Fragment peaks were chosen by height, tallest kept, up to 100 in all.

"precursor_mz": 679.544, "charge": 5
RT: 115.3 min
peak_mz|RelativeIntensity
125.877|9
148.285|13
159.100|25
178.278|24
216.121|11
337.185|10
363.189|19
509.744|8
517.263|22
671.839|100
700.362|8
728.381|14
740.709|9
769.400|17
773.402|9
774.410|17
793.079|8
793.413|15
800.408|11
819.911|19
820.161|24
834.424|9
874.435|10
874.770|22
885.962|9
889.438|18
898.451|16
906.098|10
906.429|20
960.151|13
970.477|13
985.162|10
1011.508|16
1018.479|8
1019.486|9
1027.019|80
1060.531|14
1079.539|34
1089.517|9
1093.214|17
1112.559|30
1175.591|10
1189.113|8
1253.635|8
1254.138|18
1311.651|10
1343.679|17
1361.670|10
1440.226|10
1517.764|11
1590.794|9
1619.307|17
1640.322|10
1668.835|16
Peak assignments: 159.10 -> z1 +R | 216.12 -> z2 +G | 363.19 -> z3 +F | 517.26 -> z5 +GP | 337.19 -> z6 2+ +R | 774.41 -> z7 +T | 889.44 -> z8 +D | 1018.48 -> z9 +E | 509.74 -> z9 2+ | 1089.52 -> z10 +A | 671.84 -> z12 2+ +RP | 728.38 -> z13 2+ +L | 800.41 -> z15 2+ +SG | 740.71 -> z21 3+ | 1311.65 -> z25 2+ | 874.77 -> z25 3+ | 773.40 -> c7 | 1175.59 -> c11 | 898.45 -> c17 2+ | 970.48 -> c19 2+ +SG | 1027.02 -> c20 2+ +L | 769.40 -> c22 3+ +RP | 1189.11 -> c23 2+ +A | 793.08 -> c23 3+ | 1253.64 -> c24 2+ +E | 874.44 -> c25 3+ +D | 1361.67 -> c26 2+ +T | 960.15 -> c27 3+ +R | 1011.51 -> c29 3+ +GP | 1060.53 -> c30 3+ +F | 1079.54 -> c31 3+ +G | 1019.49 -> z9+H | 1343.68 -> z12+H | 793.41 -> c23 3+ iso1 | 1254.14 -> c24 2+ iso1
Best hit: TLPDLSEASPFHGQQLGSGLRPAEDTRGPFGR 90%
PTMs: none | Chemical formula: C147H229N45O48 | Theoretical neutral mass: 3392.6862 Da | Backbone bonds with an ion: 14 of 31 | From protein: Serine/threonine-protein kinase ULK1 (Ulk1, O70405) | Taxon: Mus musculus

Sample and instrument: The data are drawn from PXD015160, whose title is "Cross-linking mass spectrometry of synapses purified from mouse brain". Source species: Mus musculus. Recorded for this sample: material: hippocampal synaptosomes; treatment: DSSO cross-linking. The digestion used trypsin. How were the spectra acquired? On LTQ Orbitrap, using ETD.